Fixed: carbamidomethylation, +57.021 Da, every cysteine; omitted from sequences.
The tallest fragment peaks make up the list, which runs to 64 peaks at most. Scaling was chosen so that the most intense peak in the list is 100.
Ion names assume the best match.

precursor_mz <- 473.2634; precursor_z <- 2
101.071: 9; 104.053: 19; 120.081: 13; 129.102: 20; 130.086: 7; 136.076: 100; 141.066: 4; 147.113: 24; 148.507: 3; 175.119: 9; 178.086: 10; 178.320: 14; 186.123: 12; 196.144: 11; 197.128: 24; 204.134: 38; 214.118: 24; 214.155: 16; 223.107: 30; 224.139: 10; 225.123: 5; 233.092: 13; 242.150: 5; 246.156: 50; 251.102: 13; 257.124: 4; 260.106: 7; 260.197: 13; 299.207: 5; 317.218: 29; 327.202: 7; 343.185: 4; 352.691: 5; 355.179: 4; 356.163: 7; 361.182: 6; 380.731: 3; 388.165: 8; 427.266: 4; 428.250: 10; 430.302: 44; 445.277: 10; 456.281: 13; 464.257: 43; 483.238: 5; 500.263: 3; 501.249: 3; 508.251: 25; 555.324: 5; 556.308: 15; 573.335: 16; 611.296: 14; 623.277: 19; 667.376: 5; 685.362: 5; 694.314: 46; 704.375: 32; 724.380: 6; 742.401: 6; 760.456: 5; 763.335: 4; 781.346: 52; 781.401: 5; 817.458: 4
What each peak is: 147.11 y1 +K | 204.13 y2 +G | 317.22 y3 +L | 445.28 y4 +Q | 573.34 y5 +Q | 704.38 y6 +M | 352.69 y6(2+) | 817.46 y7 +L | 242.15 b2 +QL | 501.25 b4 +MQ | 129.10 y1-H2O | 130.09 y1-NH3 | 186.12 y2-H2O | 299.21 y3-H2O | 427.27 y4-H2O | 428.25 y4-NH3 | 556.31 y5-NH3 | 224.14 b2-H2O | 225.12 b2-NH3 | 355.18 b3-H2O | 356.16 b3-NH3 | 483.24 b4-H2O | 611.30 b5-H2O | 724.38 b6-H2O | 781.40 b7-H2O | 101.07 a1 | 214.16 a2 | 464.26 precursor-H2O(2+) | 388.17 internal MQQ | 104.05 Imm-M
Candidate: QLMQQLGK 99%
PTMs: none; Calculated monoisotopic mass: 944.5113 Da; Error: +1.0 ppm; Explained intensity: 39%; Bonds covered: 7 of 7; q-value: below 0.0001; Observed mass: 944.512 Da
Probably co-isolated: YSADFDAR, charge 2, m/z 472.71; its peaks: 175.12 y1 | 246.16 y2 | 251.10 b2 | 361.18 y3 | 508.25 y4 | 623.28 y5 | 694.31 y6 | 781.35 y7

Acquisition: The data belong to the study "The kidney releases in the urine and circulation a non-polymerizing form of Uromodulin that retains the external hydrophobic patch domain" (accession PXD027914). Sample details: organism: Homo sapiens; method: Orbitrap Fusion Lumos, trypsin digest, EThcD. The enzyme used for digestion was trypsin. The peptide ions were fragmented by HCD.